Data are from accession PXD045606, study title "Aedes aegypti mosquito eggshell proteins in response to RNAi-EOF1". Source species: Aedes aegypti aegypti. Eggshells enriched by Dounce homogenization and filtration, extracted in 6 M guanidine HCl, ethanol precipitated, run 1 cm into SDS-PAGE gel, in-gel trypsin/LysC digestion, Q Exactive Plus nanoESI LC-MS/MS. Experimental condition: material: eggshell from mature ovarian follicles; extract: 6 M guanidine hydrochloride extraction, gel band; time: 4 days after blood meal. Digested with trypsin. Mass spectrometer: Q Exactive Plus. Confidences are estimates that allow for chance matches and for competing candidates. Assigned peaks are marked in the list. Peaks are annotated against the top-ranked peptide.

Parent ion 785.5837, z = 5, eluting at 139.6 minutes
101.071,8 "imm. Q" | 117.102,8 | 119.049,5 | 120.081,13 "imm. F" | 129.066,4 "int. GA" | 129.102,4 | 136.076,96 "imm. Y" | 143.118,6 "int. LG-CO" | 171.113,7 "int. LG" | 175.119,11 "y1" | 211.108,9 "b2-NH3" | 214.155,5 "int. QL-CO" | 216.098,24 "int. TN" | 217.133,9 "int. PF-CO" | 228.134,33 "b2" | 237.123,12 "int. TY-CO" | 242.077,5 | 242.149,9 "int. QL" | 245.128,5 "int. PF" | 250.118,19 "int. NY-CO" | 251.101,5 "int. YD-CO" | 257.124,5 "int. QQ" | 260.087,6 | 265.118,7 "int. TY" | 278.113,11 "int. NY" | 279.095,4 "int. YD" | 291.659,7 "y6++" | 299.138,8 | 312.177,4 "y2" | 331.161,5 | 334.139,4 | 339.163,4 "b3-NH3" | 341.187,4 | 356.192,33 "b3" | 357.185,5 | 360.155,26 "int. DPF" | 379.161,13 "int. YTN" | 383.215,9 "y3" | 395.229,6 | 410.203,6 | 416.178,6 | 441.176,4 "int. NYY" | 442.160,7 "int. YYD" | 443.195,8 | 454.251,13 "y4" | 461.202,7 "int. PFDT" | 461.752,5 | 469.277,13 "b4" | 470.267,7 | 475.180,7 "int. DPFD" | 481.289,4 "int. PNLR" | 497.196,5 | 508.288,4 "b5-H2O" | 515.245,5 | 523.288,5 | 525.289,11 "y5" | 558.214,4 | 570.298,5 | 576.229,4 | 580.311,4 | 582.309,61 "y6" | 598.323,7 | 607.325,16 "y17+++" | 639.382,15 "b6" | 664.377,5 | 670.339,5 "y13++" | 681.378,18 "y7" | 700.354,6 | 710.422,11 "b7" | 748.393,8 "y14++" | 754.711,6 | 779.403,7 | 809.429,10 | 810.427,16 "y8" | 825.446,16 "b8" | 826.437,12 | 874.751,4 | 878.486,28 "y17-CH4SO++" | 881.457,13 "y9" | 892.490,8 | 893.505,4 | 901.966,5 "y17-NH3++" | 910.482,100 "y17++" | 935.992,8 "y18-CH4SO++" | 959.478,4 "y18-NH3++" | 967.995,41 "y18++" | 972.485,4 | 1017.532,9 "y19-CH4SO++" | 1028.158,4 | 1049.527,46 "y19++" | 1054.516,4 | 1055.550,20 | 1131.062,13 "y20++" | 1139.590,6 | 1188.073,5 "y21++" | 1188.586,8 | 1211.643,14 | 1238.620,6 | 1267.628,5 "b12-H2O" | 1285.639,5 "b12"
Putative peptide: VQQLGLADPFDTYTNYYDPNLRPM(+15.99)TLAEVGAAAHR (prob. 99%)
Precursor error: -3.2 ppm
Intensity explained: 78%
Backbone bonds with an ion: 23 of 34
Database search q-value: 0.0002
Neutral mass: 3922.882 Da
Order taken from the database: V1-Q2, G5-L6, P9-T12, Y13-T14, P19-L21, P23-L26